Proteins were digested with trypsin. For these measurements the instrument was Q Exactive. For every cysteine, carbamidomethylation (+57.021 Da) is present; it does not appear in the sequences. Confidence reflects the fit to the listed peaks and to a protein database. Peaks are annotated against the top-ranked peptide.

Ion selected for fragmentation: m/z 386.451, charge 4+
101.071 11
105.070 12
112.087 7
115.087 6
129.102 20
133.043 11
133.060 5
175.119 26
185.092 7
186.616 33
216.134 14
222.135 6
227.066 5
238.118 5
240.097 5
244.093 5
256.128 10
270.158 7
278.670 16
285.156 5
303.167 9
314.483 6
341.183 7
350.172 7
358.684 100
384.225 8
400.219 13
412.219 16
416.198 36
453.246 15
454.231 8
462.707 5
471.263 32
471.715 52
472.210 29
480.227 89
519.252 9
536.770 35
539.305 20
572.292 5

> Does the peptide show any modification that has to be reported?
No.

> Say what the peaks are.
175.119	y1 +R
278.670	y4(2+) +PQR
358.684	y5(2+) +C
416.198	y6(2+) +D
480.227	y7(2+) +Q
536.770	y8(2+) +L
572.292	y9(2+) +A
216.134	b2 +SK
303.167	b3 +S
400.219	b4 +P
539.305	y4-NH3
270.158	y4-NH3(2+)
350.172	y5-NH3(2+)
471.715	y7-NH3(2+)
285.156	b3-H2O
453.246	b5-H2O
454.231	b5-NH3
185.092	int(SP)
238.118	int(SPA-H2O)
244.093	int(QD)
256.128	int(SPA)
384.225	int(KSPA)
101.071	imm Q
112.087	imm R-NH3
133.043	imm C(cam)

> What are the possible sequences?
SKSPALQDCPQRR (almost certain)

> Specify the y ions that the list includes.
y1, y4, y5, y6, y7, y8 and y9.